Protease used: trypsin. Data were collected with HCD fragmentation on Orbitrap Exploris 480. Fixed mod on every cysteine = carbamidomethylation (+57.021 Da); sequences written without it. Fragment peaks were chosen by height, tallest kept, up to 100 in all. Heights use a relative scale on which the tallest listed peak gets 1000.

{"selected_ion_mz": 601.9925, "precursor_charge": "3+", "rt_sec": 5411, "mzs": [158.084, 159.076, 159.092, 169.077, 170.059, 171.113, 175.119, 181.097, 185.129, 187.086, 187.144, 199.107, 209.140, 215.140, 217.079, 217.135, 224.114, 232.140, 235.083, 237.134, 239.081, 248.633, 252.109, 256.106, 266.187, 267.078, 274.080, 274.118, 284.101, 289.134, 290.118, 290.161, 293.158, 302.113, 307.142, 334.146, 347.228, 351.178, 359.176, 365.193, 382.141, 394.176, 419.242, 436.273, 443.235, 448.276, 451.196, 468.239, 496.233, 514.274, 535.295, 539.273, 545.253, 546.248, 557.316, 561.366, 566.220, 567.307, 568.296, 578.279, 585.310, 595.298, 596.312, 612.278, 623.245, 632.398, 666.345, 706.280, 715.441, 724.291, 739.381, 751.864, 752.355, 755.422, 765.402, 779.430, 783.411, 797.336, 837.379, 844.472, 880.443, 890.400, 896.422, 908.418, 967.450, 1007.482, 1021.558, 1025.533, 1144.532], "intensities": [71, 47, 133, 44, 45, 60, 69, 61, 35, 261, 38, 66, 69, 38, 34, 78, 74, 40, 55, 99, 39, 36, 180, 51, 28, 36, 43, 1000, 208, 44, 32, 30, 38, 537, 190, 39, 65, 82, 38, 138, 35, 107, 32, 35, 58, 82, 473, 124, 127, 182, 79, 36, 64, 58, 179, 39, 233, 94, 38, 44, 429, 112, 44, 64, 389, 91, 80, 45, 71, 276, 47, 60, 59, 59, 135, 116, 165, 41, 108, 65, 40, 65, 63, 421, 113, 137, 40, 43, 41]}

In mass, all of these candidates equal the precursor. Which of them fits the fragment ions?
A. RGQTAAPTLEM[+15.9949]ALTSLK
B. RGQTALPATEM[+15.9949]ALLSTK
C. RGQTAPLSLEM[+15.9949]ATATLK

A, sequence RGQTAAPTLEM[+15.9949]ALTSLK. b and y ions that find a matching peak: 12 for A, 7 for B and 3 for C.

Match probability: 99%
Assigned peaks: 347.228 y3; 448.276 y4; 561.366 y5; 632.398 y6; 779.430 y7; 1021.558 y9; 443.235 b4; 514.274 b5; 585.310 b6; 293.158 b6(2+); 783.411 b8; 1025.533 b10; 844.472 y8-64; 248.633 b5-18(2+); 765.402 b8-18; 578.279 b11-17(2+); 557.316 a6; 596.312 parent-17(3+)